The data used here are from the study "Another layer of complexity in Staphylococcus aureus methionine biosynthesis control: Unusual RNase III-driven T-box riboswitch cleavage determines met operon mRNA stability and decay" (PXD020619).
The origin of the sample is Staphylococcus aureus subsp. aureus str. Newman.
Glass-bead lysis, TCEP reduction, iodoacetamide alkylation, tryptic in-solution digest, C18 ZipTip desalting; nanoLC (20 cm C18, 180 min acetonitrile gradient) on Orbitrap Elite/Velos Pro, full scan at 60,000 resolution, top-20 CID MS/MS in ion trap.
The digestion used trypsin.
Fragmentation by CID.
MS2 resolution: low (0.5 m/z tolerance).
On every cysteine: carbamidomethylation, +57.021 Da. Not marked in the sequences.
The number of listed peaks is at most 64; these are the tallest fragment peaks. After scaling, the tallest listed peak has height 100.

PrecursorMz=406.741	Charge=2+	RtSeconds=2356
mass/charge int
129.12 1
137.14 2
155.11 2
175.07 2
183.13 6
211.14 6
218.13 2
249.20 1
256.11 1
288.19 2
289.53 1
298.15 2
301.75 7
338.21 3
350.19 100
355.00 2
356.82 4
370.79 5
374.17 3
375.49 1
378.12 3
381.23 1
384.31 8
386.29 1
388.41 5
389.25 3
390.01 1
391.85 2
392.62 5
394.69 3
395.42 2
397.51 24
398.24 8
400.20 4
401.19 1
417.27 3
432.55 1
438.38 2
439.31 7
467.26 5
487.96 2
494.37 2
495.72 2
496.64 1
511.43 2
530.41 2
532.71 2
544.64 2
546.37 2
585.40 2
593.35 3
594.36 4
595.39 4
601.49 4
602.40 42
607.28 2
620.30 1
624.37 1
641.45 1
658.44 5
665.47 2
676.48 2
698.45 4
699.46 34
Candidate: LPYGVQK[Label:13C(6)15N(2)] (near certain)
PTMs: a heavy SILAC label on K7
Formula: C32[13C]6H61N7[15N]2O10
Calculated monoisotopic mass: 811.4683 Da
Share of listed intensity explained: 64%
Backbone bonds with an ion: 5 of 6
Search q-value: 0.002
From protein: NH(3)-dependent NAD(+) synthetase (nadE, A6QIE0)
Neutral mass: 811.467 Da
Residues whose order the peaks leave open: G4-V5
Fragment annotation: y4 = 439.31 | y5 +Y = 602.40 | y5 2+ = 301.75 | y6 +P = 699.46 | y6 2+ = 350.19 | b2 +LP = 211.14 | b3 +Y = 374.17 | b5 +GV = 530.41 | b6 +Q = 658.44 | a2 = 183.13 | p-H2O 2+ = 397.51